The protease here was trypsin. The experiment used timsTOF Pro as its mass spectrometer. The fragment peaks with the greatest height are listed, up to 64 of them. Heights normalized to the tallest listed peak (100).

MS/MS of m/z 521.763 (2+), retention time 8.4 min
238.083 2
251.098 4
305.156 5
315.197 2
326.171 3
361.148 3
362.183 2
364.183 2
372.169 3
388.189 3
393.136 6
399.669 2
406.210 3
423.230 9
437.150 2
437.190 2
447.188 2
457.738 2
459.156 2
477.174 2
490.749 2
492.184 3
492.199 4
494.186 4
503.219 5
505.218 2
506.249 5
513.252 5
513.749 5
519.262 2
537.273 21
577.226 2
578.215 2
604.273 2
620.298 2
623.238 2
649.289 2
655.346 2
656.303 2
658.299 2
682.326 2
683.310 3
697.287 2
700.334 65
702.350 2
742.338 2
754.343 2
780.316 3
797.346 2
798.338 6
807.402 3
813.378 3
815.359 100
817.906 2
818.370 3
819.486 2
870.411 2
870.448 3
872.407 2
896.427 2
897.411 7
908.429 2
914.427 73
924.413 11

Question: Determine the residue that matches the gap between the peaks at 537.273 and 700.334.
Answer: The residue mass of tyrosine (Y) is 163.063, which matches the gap of 163.061.

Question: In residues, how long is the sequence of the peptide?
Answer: Peptide length = 8 residues.

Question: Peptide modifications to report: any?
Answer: No modification to report.

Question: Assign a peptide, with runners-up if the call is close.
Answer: KVDYNTFR - 0.99

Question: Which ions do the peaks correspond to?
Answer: 305.156: y2-NH3+, 315.197: a3+, 326.171: b3-NH3+, 393.136: int. DYN, 399.669: y6-NH3++, 423.230: y3+, 494.186: int. DYNT, 513.252: p-NH3++, 513.749: p-NH3++ isotope, 519.262: y4-H2O+, 537.273: y4+, 620.298: b5+, 682.326: y5-H2O+, 683.310: y5-NH3+, 700.334: y5+, 797.346: y6-H2O+, 798.338: y6-NH3+, 815.359: y6+, 914.427: y7+